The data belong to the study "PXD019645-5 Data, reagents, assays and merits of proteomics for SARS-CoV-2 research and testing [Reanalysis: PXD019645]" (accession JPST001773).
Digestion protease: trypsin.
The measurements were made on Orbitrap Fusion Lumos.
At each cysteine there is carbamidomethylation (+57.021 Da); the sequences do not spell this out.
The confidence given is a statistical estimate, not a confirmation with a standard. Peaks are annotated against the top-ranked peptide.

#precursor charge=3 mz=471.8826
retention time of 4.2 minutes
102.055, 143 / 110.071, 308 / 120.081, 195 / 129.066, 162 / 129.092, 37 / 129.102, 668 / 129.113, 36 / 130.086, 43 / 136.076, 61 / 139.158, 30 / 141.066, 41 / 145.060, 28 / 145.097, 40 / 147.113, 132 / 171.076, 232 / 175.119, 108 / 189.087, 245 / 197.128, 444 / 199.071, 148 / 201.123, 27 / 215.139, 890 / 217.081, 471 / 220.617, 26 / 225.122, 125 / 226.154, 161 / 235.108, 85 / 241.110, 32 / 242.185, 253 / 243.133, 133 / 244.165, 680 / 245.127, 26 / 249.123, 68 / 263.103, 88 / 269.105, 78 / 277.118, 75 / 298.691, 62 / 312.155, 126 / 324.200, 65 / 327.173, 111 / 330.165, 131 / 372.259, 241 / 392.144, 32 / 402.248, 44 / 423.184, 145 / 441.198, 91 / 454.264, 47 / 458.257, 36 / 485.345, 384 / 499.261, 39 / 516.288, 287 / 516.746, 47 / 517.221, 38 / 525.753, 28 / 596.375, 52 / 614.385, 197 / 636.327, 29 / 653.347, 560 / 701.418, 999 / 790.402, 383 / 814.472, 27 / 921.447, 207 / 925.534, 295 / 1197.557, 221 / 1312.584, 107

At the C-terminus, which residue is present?
R = arginine.

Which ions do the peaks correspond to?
[(175.119, "y1"), (402.248, "y3"), (516.288, "y4"), (653.347, "y5"), (327.173, "y5²⁺"), (790.402, "y6"), (921.447, "y7"), (525.753, "y8²⁺"), (1197.557, "y9"), (1312.584, "y10"), (217.081, "b2"), (499.261, "y4-NH3"), (636.327, "y5-NH3"), (516.746, "y8-H2O²⁺"), (199.071, "b2-H2O"), (189.087, "a2"), (392.144, "internal DFE"), (102.055, "E immonium"), (110.071, "H immonium"), (120.081, "F immonium"), (129.113, "R immonium")]

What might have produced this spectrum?
- TDFEMHHNINR, secure